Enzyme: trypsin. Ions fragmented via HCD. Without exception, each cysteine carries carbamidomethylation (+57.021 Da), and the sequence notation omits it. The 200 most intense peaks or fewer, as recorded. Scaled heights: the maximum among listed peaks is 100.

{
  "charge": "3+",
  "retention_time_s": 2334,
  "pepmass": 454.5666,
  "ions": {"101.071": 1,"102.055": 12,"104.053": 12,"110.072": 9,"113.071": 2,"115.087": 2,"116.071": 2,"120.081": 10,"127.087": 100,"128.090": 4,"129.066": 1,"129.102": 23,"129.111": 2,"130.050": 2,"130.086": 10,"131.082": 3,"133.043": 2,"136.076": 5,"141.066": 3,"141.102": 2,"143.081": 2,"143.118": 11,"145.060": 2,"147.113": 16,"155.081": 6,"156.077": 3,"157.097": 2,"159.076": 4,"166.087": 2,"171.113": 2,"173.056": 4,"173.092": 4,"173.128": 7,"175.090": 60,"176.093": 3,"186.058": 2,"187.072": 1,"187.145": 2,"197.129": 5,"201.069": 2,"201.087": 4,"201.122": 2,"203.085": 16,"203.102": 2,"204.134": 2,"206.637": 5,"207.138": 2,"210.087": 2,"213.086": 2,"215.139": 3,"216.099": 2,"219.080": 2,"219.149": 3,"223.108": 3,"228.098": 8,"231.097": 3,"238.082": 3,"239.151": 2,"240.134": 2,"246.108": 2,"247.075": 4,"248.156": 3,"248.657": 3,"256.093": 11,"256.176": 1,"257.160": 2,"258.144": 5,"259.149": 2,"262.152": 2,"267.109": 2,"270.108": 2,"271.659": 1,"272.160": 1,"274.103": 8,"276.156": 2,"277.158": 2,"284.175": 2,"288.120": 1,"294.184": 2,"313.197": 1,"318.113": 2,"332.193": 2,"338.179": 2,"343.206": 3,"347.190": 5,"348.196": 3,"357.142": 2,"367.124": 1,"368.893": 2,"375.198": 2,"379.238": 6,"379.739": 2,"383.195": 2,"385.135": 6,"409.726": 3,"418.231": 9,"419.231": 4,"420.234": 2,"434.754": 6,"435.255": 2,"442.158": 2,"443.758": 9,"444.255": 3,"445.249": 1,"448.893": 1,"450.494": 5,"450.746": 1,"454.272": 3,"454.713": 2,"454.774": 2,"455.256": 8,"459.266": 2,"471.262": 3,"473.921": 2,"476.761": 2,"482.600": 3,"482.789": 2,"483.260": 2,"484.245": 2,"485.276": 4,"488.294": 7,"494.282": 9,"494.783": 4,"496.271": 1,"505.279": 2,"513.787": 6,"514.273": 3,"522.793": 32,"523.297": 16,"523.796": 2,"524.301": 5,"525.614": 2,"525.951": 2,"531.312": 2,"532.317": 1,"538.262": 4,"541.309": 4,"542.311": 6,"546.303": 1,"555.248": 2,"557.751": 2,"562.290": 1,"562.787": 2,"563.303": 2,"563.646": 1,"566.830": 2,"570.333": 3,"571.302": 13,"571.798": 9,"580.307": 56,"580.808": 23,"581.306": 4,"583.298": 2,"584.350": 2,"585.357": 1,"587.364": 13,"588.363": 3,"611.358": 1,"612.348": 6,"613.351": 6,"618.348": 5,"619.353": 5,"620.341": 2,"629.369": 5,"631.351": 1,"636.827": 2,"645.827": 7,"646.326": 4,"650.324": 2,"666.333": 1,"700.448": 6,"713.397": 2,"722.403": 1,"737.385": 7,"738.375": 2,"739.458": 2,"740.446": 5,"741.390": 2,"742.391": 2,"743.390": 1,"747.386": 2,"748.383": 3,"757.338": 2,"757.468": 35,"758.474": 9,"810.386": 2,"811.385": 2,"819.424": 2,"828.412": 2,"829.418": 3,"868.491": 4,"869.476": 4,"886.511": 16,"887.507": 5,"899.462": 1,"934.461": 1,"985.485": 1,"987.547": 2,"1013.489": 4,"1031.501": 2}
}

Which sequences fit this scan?
AMDGTEGLVRGQK
Probability: 0.99
Next best: -

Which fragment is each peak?
101.07 = imm Q | 102.06 = imm E | 104.05 = imm M | 129.10 = y1-H2O | 130.09 = y1-NH3 | 131.08 = internal-GT-CO | 141.07 = internal-GT-H2O | 143.12 = internal-GL-CO | 145.06 = internal-DG-CO | 147.11 = y1 | 159.08 = internal-GT | 171.11 = internal-GL | 173.06 = internal-DG | 175.09 = a2 | 176.09 = a2 isotope | 187.07 = internal-EG | 203.09 = b2 | 203.10 = internal-TE-CO | 213.09 = internal-TE-H2O | 219.08 = internal-MD-CO | 231.10 = internal-TE | 247.08 = internal-MD | 256.09 = internal-DGT-H2O | 256.18 = internal-VR | 257.16 = y2-H2O | 258.14 = y2-NH3 | 270.11 = internal-GTE-H2O | 274.10 = internal-DGT | 288.12 = internal-GTE | 294.18 = y5²⁺ | 313.20 = internal-VRG | 318.11 = b3 | 332.19 = y3 | 379.24 = y7²⁺ | 379.74 = y7²⁺ isotope | 434.75 = y8-H2O²⁺ | 435.26 = y8-H2O²⁺ isotope | 443.76 = y8²⁺ | 448.89 = parent-NH3³⁺ | 471.26 = y4-NH3 | 485.28 = y9-H2O²⁺ | 488.29 = y4 | 494.28 = y9²⁺ | 494.78 = y9²⁺ isotope | 513.79 = y10-H2O²⁺ | 522.79 = y10²⁺ | 523.30 = y10²⁺ isotope | 523.80 = y10²⁺ 2nd isotope | 570.33 = y5-NH3 | 571.30 = y11-H2O²⁺ | 580.31 = y11²⁺ | 580.81 = y11²⁺ isotope | 581.31 = y11²⁺ 2nd isotope | 587.36 = y5 | 588.36 = y5 isotope | 636.83 = y12-H2O²⁺ | 645.83 = y12²⁺ | 646.33 = y12²⁺ isotope | 700.45 = y6 | 740.45 = y7-NH3 | 757.47 = y7 | 758.47 = y7 isotope | 869.48 = y8-NH3 | 886.51 = y8 | 887.51 = y8 isotope

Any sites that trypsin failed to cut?
1, namely after R10.

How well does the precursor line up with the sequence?
The calculated value is m/z 454.5662, and the resulting error is +0.8 ppm.

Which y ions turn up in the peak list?
y1, y3, y4, y5, y6, y7, y8, y9, y10, y11 and y12.